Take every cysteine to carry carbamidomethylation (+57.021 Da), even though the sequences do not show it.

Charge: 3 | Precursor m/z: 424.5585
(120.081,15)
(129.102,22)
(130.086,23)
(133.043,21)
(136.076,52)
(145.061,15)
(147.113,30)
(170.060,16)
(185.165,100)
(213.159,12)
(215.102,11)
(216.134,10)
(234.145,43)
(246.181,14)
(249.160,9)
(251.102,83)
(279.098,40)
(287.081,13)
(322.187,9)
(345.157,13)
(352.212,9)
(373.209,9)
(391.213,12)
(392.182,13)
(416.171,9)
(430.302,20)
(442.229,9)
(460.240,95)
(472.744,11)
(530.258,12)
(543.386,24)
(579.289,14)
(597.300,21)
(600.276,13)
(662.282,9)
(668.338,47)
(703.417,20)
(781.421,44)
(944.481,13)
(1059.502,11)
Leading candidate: LVDYLAHPESK - 99%
Mass error: -1.6 ppm; Matched intensity: 76%; Bonds covered: 8 of 10; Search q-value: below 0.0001; Measured neutral mass: 1270.654 Da; Order not fixed by the main ion series: L1-V2, P8-E9
What each peak is: 129.102 y(1)-H2O | 130.086 y(1)-NH3 | 136.076 Imm-Y | 147.113 y(1) | 185.165 a(2) | 213.159 b(2) | 215.102 internal VD | 216.134 y(2)-H2O | 234.145 y(2) | 251.102 internal DY-CO | 279.098 internal DY | 322.187 internal LAH | 391.213 y(7)^2+ | 392.182 internal DYL | 442.229 y(4)-H2O | 460.240 y(4) | 472.744 y(8)^2+ | 530.258 y(9)^2+ | 579.289 y(5)-H2O | 597.300 y(5) | 668.338 y(6) | 781.421 y(7) | 944.481 y(8) | 1059.502 y(9)

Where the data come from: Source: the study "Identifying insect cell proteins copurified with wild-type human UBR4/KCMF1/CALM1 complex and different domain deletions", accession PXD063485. Sample source (organism): Trichoplusia ni. Cleavage enzyme: trypsin. Data were collected with HCD fragmentation on Orbitrap Exploris 480.